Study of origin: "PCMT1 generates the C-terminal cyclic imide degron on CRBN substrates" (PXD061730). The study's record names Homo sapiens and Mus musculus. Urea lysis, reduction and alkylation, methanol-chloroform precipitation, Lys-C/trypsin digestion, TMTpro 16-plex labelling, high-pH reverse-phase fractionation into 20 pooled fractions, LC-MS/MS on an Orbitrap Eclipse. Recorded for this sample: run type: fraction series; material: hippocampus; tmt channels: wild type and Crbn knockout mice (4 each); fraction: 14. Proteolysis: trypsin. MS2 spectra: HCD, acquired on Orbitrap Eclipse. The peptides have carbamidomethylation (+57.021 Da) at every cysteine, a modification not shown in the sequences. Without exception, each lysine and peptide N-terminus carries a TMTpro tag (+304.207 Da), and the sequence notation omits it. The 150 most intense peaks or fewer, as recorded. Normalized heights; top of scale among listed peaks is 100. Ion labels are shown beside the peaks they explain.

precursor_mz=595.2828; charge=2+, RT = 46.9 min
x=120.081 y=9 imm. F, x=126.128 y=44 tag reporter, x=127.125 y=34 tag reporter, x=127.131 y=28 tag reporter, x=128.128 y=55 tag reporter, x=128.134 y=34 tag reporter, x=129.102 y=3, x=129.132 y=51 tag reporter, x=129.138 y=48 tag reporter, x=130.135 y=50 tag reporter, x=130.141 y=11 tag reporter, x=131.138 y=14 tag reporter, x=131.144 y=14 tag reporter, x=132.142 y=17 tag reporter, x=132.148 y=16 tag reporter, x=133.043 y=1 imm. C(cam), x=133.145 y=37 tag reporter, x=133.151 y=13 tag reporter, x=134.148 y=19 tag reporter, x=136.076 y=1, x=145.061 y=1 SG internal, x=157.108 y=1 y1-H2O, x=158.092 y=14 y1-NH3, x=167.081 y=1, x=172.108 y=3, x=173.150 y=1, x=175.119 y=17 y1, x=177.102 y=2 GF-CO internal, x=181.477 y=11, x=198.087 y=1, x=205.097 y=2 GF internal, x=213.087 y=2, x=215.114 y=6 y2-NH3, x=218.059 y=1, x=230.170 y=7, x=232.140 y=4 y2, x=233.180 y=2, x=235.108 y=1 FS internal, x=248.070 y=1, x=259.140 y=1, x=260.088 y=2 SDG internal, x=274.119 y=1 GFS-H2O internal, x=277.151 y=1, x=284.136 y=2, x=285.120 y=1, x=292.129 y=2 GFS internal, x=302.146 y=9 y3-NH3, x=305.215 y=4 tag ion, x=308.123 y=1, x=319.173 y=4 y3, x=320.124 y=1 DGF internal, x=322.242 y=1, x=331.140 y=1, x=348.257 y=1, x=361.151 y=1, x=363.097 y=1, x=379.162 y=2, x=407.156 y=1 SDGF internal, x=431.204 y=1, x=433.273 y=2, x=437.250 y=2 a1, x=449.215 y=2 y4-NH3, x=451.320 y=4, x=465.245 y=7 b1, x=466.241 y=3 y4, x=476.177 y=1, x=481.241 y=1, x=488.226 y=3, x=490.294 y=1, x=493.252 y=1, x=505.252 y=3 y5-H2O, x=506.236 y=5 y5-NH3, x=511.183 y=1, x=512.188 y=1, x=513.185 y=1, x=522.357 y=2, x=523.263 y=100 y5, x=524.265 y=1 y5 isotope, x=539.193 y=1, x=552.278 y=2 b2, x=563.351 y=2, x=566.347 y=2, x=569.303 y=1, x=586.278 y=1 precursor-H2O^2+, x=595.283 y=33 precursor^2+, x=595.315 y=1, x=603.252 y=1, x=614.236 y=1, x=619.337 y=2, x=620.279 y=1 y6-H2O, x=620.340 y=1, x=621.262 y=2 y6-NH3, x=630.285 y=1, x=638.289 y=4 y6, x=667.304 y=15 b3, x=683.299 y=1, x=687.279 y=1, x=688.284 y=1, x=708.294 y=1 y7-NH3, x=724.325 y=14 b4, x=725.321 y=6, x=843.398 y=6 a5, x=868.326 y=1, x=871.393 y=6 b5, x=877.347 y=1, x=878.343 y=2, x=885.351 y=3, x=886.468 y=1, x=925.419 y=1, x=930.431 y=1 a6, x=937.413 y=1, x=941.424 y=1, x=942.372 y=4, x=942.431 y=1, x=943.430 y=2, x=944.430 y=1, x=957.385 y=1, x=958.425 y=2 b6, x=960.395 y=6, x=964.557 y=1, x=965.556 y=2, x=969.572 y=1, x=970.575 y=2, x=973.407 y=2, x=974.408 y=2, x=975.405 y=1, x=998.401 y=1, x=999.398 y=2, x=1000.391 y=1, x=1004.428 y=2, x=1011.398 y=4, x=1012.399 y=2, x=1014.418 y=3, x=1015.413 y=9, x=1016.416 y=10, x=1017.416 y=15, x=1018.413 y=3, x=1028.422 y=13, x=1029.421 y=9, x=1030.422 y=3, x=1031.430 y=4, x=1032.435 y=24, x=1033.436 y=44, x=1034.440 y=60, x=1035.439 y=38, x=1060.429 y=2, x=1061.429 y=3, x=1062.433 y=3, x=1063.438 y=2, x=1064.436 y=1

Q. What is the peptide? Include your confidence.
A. CSDGFSGR - almost certain

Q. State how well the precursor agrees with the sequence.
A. The calculated value is m/z 595.2832, and the resulting error is -0.6 ppm.

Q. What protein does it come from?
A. Kalirin (KALRN, O60229, Homo sapiens), residues 258 to 265; the same sequence is also encoded elsewhere (other genes: 1).

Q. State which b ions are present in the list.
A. b1, b2, b3, b4, b5 and b6.